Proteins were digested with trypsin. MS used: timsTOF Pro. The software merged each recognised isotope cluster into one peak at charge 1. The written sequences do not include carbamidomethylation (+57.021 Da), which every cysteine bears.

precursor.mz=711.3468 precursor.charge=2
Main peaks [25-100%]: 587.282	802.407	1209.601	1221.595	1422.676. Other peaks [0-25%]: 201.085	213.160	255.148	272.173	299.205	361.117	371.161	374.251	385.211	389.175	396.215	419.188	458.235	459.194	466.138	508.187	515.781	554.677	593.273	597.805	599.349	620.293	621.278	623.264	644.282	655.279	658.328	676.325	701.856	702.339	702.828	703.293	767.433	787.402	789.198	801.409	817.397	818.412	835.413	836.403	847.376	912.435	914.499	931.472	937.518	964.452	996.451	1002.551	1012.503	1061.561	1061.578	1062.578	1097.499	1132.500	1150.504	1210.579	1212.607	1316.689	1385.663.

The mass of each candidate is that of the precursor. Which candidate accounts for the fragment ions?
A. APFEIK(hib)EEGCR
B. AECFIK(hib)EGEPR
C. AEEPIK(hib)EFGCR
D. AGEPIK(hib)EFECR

B; AECFIK(hib)EGEPR.

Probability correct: 90%
Peak identities: y9 = 1221.595, y5 = 587.282, b4 = 508.187, y7 = 914.499, b5 = 621.278, y6 = 801.409, b7 = 964.452, y2 = 272.173, precursor-H2O++ = 702.339, b3 = 361.117, y4 = 458.235, precursor-NH3++ = 702.828, b6-H2O = 817.397, b6 = 835.413, b2 = 201.085, b9-H2O = 1132.500, b9 = 1150.504, a5 = 593.273, y8 = 1061.561, y2-NH3 = 255.148